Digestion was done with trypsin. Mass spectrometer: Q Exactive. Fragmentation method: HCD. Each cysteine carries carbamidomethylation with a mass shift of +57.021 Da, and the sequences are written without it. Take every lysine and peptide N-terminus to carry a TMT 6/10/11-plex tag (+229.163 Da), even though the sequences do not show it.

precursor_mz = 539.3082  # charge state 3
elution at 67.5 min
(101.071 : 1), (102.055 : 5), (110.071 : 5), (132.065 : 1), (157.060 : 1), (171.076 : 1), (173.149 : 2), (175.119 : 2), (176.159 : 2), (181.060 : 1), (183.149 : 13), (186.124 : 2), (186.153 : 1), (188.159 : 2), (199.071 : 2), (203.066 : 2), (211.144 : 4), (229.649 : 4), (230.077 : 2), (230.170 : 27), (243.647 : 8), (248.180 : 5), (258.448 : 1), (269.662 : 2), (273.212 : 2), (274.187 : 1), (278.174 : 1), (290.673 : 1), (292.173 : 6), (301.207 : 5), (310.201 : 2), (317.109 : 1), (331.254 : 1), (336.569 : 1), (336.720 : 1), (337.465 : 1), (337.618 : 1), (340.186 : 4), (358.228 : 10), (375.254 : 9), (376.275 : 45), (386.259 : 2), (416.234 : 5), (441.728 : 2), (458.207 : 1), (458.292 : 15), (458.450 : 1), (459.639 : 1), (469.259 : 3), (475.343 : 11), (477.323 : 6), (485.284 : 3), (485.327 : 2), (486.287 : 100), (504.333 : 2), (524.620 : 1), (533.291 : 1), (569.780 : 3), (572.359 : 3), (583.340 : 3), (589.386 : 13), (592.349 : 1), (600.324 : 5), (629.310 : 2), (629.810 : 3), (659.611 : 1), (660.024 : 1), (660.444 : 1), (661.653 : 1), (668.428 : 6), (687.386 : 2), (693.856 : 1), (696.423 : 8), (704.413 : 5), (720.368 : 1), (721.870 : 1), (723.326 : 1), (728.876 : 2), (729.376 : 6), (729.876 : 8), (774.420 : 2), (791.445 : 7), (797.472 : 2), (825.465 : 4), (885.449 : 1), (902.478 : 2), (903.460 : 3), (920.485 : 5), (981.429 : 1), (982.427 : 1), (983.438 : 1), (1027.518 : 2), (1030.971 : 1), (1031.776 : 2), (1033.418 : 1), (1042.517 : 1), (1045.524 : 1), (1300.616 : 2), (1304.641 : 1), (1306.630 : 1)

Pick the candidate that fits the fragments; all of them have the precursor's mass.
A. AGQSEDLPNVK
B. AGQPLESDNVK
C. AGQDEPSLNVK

AGQPLESDNVK, choice B. Looking at matched b and y ions, we get 7 for A, 13 for B and 7 for C.

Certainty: 99%
What each peak is: b3+ = 486.287, y1+ = 376.275, cleaved tag = 230.170, a3+ = 458.292, int(PL-CO) = 183.149, y3+ = 589.386, y2+ = 475.343, b2+ = 358.228, b5+ = 696.423, y5+ = 791.445, a5+ = 668.428, b1+ = 301.207, y6+ = 920.485, imm(E) = 102.055, y4+ = 704.413, int(PL) = 211.144, int(PLE) = 340.186, b6+ = 825.465, b3-NH3+ = 469.259, y6-NH3+ = 903.460, b4+ = 583.340, y3-NH3+ = 572.359, y5-NH3+ = 774.420, int(SD) = 203.066, y6-H2O+ = 902.478, a1+ = 273.212, int(DN) = 230.077, y4-NH3+ = 687.386, b8+ = 1027.518, a6+ = 797.472, imm(Q) = 101.071, int(SDN) = 317.109